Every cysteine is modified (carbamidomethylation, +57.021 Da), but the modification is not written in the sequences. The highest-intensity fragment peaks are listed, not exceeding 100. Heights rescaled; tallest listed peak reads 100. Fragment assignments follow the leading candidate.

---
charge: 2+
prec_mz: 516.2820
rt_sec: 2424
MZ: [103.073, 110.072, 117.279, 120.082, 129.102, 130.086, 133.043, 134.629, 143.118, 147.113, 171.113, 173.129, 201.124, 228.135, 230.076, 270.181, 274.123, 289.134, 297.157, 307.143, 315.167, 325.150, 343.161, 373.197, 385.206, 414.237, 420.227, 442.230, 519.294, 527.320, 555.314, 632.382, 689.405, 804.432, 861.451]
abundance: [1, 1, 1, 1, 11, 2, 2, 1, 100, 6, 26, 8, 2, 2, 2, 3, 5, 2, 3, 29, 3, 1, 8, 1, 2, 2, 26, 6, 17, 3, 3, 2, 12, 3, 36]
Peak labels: y1 = 147.113 | y2 = 307.143 | y3 = 420.227 | y4 = 519.294 | y5 = 632.382 | y6 = 689.405 | y7 = 804.432 | y8 = 861.451 | b2 = 171.113 | b3 = 228.135 | b4 = 343.161 | y1-H2O = 129.102 | y1-NH3 = 130.086 | y2-H2O = 289.134 | b4-H2O = 325.150 | a2 = 143.118 | a4 = 315.167 | internal GDG = 230.076 | internal GIV = 270.181 | internal LC = 274.123 | internal DGIV = 385.206 | immonium C(cam) = 133.043
Match: AVGDGIVLCK 99%
Elemental formula: C44H78N12O14S
Calculated mass: 1030.5481 Da
Precursor mass error: +1.3 ppm
Explained intensity: 90%
Cleavages seen: 8 of 9
Order not fixed by the main ion series: A1-V2

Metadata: Biological source: Homo sapiens. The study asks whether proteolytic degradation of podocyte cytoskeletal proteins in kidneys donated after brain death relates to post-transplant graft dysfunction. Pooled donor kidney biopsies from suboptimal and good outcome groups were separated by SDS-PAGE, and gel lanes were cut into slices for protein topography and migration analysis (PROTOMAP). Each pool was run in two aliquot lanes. The sample: run type: fraction series; material: kidney cortex biopsy, pooled; fraction: gel slice 11. Proteolytic enzyme: trypsin. Recorded on Q Exactive HF.